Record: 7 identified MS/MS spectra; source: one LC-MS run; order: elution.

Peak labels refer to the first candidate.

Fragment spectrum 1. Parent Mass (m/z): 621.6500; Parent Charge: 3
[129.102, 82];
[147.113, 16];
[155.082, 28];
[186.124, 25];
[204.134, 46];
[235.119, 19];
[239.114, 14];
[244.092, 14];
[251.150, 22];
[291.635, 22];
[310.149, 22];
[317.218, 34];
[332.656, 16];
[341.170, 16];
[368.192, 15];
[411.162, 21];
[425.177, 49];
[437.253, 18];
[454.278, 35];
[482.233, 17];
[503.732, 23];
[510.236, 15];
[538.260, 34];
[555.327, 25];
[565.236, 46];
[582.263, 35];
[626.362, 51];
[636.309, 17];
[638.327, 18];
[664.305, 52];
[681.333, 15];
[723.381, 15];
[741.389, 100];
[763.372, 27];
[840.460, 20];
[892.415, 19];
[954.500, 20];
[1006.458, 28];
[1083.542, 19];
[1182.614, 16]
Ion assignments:
| m/z | ion |
|---|---|
| 147.11 | y1 +K |
| 204.13 | y2 +G |
| 317.22 | y3 +I |
| 454.28 | y4 +H |
| 555.33 | y5 +T |
| 626.36 | y6 +A |
| 741.39 | y7 +D |
| 840.46 | y8 +V |
| 954.50 | y9 +N |
| 1083.54 | y10 +E |
| 1182.61 | y11 +V |
| 582.26 | b5 |
| 291.64 | b5++ |
| 681.33 | b6 +V |
| 341.17 | b6++ |
| 129.10 | y1-H2O |
| 186.12 | y2-H2O |
| 437.25 | y4-NH3 |
| 723.38 | y7-H2O |
| 565.24 | b5-NH3 |
| 664.31 | b6-NH3 |
| 332.66 | b6-NH3++ |
| 763.37 | b7-NH3 |
| 892.42 | b8-NH3 |
| 1006.46 | b9-NH3 |
| 503.73 | b9-NH3++ |
| 239.11 | internal TH |
| 244.09 | internal EN |
| 251.15 | internal HI |
| 310.15 | internal ATH |
| 411.16 | internal DGTH |
| 425.18 | internal DATH |
Top candidate: (carb)-KDGTHVVENVDATHIGK
Estimated confidence: 99%
Other contenders: none
Chemical formula: C78H127N25O28 | Matched intensity: 86% | Bond coverage: 12 of 16

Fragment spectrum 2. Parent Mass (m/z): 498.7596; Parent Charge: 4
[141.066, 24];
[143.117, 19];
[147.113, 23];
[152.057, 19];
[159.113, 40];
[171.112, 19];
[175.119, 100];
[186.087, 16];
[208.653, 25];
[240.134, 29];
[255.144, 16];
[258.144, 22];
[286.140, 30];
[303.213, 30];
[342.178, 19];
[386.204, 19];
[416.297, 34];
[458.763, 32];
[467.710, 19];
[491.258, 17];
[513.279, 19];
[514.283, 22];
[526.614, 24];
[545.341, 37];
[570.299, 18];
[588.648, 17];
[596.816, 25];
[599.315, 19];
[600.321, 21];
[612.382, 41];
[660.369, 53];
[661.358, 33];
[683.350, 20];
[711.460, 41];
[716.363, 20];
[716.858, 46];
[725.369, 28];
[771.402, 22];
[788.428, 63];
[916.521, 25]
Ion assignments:
| m/z | ion |
|---|---|
| 175.12 | y1 +R |
| 303.21 | y2 +K |
| 416.30 | y3 +L |
| 208.65 | y3++ |
| 545.34 | y4 +E |
| 660.37 | y5 +D |
| 788.43 | y6 +Q |
| 916.52 | y7 +K |
| 458.76 | y7++ |
| 596.82 | y9++ +FE |
| 725.37 | y11++ +QE |
| 526.61 | y12+++ +K |
| 588.65 | y14+++ +SV |
| 771.40 | y6-NH3 |
| 386.20 | y6-NH3++ |
| 514.28 | y8-H2O++ |
| 716.36 | y11-H2O++ |
| 716.86 | y11-NH3++ |
| 240.13 | internal EK-H2O |
| 258.14 | internal EK |
Top candidate: (carb)-ANSVKQEFEKQDELKR
Estimated confidence: 99%
Other contenders: none
Chemical formula: C84H138N26O30 | Matched intensity: 59% | Bond coverage: 11 of 15

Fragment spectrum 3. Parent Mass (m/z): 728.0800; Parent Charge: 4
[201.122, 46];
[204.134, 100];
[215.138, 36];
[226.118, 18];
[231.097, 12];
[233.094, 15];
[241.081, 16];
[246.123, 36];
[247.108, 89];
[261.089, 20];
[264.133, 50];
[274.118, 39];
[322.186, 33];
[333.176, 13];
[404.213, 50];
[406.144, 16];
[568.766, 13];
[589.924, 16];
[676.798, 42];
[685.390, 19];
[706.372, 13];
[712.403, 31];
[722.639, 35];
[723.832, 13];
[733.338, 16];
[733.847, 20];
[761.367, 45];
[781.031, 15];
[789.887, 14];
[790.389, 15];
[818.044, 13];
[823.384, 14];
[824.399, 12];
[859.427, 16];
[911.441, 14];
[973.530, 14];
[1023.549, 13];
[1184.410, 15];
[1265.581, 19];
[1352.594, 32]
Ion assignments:
| m/z | ion |
|---|---|
| 204.13 | y2 +GK |
| 333.18 | y3 +E |
| 404.21 | y4 +A |
| 761.37 | y7 +EID |
| 568.77 | y10++ +C(cam)SK |
| 1352.59 | y12 +SE |
| 676.80 | y12++ |
| 733.34 | y13++ +I |
| 789.89 | y14++ +I |
| 911.44 | y16++ +DK |
| 274.12 | b2-H2O |
| 406.14 | b3-NH3 |
| 1184.41 | b9-H2O |
| 264.13 | a2 |
| 201.12 | internal IS |
| 233.09 | internal ME-CO |
| 261.09 | internal ME |
| 790.39 | y14++ isotope |
Top candidate: QYMEEENYDKIISEC(cam)SKEIDAEGK picked at isotope +1
Estimated confidence: 90%
Other contenders: none
Chemical formula: C122H190N30O48S2 | Matched intensity: 52% | Bond coverage: 9 of 23

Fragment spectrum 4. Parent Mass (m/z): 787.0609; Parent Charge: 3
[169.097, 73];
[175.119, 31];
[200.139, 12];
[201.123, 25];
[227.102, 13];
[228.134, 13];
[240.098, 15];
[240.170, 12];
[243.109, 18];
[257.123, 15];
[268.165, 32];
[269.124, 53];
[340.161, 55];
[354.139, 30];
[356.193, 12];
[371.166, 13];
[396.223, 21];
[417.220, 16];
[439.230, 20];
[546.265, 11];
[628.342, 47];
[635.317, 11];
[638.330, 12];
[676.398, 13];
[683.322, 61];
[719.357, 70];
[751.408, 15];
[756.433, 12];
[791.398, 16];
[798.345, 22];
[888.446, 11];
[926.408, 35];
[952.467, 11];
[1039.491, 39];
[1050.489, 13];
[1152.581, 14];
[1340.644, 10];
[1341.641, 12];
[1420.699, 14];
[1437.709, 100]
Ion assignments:
| m/z | ion |
|---|---|
| 175.12 | y1 +R |
| 417.22 | y3 +NQ |
| 546.27 | y4 +E |
| 683.32 | y5 +H |
| 798.35 | y6 +D |
| 926.41 | y7 +Q |
| 1039.49 | y8 +L |
| 1152.58 | y9 +L |
| 1340.64 | y11 +ST |
| 1437.71 | y12 +P |
| 719.36 | y12++ |
| 269.12 | b3 +(carb)-GAP |
| 340.16 | b4 +A |
| 439.23 | b5 +V |
| 952.47 | y16-NH3++ |
| 169.10 | internal AP |
| 200.14 | internal VQ-CO |
| 228.13 | internal VQ |
| 243.11 | internal QN |
| 257.12 | internal QQ |
| 268.17 | internal PAV |
| 356.19 | internal VQQ |
| 371.17 | internal QQN |
| 396.22 | internal PAVQ |
| 638.33 | internal PAVQQN |
| 1341.64 | y11 isotope |
Top candidate: (carb)-GAPAVQQNIPSTLLQDHENQR
Estimated confidence: 99%
Other contenders: none
Chemical formula: C98H159N33O35 | Matched intensity: 76% | Bond coverage: 13 of 20

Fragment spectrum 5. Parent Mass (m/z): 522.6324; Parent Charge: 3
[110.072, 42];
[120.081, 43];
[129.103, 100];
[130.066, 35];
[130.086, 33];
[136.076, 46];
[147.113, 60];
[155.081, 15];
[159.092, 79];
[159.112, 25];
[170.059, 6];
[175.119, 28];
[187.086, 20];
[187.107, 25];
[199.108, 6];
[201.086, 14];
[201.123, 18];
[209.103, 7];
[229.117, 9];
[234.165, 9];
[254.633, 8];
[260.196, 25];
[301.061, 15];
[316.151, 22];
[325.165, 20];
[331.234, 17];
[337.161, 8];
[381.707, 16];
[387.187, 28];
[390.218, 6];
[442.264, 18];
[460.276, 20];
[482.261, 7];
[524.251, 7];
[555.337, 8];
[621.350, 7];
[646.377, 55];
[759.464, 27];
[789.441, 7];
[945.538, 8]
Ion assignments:
| m/z | ion |
|---|---|
| 147.11 | y1 +K |
| 260.20 | y2 +L |
| 331.23 | y3 +A |
| 460.28 | y4 +E |
| 646.38 | y6 +SV |
| 759.46 | y7 +L |
| 945.54 | y8 +W |
| 254.63 | b4++ |
| 621.35 | b5 +L |
| 129.10 | y1-H2O |
| 130.09 | y1-NH3 |
| 442.26 | y4-H2O |
| 159.11 | internal SV-CO |
| 187.11 | internal SV |
| 201.09 | internal EA |
| 201.12 | internal LS |
| 209.10 | internal AH |
| 229.12 | internal VE |
| 316.15 | internal SVE |
| 337.16 | internal AHQ |
| 387.19 | internal SVEA |
| 110.07 | immonium H |
| 159.09 | immonium W |
Top candidate: (carb)-KAHQLWLSVEALK
Estimated confidence: 99%
Other contenders: none
Chemical formula: C72H116N20O19 | Matched intensity: 69% | Bond coverage: 8 of 12

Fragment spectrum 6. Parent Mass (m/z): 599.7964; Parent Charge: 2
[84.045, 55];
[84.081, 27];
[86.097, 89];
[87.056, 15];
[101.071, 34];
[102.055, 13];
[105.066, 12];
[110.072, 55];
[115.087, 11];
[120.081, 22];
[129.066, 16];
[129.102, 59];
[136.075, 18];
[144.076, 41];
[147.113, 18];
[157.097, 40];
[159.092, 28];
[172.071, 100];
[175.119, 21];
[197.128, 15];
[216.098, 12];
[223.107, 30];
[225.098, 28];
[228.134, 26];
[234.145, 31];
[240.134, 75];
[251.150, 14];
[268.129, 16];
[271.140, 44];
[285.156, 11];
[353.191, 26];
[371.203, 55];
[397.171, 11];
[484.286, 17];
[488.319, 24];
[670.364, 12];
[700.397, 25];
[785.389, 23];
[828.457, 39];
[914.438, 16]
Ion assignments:
| m/z | ion |
|---|---|
| 147.11 | y1 +K |
| 234.15 | y2 +S |
| 371.20 | y3 +H |
| 484.29 | y4 +L |
| 670.36 | y5 +W |
| 785.39 | y6 +D |
| 914.44 | y7 +E |
| 172.07 | b1 +(carb)-Q |
| 285.16 | b2 +L |
| 129.10 | y1-H2O |
| 353.19 | y3-H2O |
| 268.13 | b2-NH3 |
| 397.17 | b3-NH3 |
| 144.08 | a1 |
| 225.10 | internal HS |
| 251.15 | internal LH |
| 84.05 | immonium E-H2O |
| 84.08 | immonium K-NH3 |
| 86.10 | immonium L/I |
| 101.07 | immonium Q |
| 102.06 | immonium E |
| 110.07 | immonium H |
| 159.09 | immonium W |
Top candidate: (carb)-QLEDWLHSK
Estimated confidence: 99%
Other contenders: none
Chemical formula: C53H79N15O17 | Matched intensity: 64% | Bond coverage: 8 of 8

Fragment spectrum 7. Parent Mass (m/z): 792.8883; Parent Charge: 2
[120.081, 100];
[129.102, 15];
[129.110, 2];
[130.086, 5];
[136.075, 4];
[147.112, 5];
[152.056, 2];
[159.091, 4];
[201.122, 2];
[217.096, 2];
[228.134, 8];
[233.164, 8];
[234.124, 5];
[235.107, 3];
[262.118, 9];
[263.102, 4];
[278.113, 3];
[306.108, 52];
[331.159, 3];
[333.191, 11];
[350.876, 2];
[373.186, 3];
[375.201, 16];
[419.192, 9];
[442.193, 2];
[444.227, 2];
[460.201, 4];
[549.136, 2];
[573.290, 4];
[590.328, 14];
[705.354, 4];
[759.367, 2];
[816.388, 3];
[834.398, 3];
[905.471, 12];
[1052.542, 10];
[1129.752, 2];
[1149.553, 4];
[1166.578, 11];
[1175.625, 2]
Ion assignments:
| m/z | ion |
|---|---|
| 147.11 | y1 +K |
| 333.19 | y2 +W |
| 590.33 | y4 +KE |
| 705.35 | y5 +D |
| 905.47 | y7 +IS |
| 1052.54 | y8 +F |
| 1166.58 | y9 +N |
| 306.11 | b2 +(carb)-DF |
| 419.19 | b3 +I |
| 129.10 | y1-H2O |
| 130.09 | y1-NH3 |
| 444.23 | y3-H2O |
| 1149.55 | y9-NH3 |
| 278.11 | a2 |
| 201.12 | internal IS |
| 228.13 | internal IN |
| 234.12 | internal NF-CO |
| 262.12 | internal NF |
| 331.16 | internal SDK |
| 375.20 | internal FIN |
| 460.20 | internal SDKE |
| 120.08 | immonium F |
| 159.09 | immonium W |
Top candidate: (carb)-DFINFISDKEWK
Estimated confidence: 99%
Other contenders: none
Chemical formula: C74H105N17O22 | Matched intensity: 85% | Bond coverage: 8 of 11

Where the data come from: The sample was prepared from Homo sapiens. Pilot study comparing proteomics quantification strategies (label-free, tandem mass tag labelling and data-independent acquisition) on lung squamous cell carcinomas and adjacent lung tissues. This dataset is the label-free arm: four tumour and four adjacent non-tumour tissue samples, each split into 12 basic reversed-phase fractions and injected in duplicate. Recorded for this sample: material: lung tissue; clinical group: lung squamous cell carcinoma tumor; method: label-free LC-MS/MS, Q Exactive, basic reversed-phase fractionation; fraction: bRPLC fraction 04. enzyme=trypsin. Fragmentation method: HCD.